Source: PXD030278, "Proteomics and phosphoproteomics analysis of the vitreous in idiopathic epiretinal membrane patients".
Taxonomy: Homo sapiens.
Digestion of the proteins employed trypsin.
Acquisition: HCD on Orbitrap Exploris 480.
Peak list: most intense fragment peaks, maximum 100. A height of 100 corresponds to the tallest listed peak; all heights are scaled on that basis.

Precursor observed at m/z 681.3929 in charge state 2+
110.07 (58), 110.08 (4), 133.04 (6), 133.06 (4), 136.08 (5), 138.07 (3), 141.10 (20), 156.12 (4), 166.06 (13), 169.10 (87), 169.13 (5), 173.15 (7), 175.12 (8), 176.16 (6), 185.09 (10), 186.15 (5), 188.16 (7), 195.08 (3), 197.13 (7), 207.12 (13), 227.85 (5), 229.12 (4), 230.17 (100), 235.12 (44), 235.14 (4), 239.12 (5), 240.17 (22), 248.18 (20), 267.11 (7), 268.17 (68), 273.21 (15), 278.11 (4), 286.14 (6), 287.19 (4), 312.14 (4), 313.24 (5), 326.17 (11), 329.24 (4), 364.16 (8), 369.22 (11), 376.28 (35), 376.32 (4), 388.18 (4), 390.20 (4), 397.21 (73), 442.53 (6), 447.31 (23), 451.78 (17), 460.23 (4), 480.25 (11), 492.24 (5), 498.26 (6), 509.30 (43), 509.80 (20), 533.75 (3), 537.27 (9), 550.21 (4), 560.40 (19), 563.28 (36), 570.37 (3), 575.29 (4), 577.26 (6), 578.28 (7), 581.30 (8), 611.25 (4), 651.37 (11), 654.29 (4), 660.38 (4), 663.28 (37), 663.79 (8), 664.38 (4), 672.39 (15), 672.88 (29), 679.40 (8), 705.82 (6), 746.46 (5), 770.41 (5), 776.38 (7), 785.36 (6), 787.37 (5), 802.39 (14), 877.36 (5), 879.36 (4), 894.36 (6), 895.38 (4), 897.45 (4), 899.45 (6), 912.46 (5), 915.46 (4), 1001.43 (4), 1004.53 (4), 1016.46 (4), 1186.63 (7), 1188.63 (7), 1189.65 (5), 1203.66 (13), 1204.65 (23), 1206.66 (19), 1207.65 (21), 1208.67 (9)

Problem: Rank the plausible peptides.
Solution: [TMT6plex]-DDRADLAK[TMT6plex], 98%

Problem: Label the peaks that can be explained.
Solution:
230.17,whole tag
376.28,y1
447.31,y2
451.78,y6^2
509.30,y7^2
560.40,y3
672.39,precursor-H2O^2
672.88,precursor-NH3^2
746.46,y5
785.36,b5-NH3
802.39,b5
915.46,b6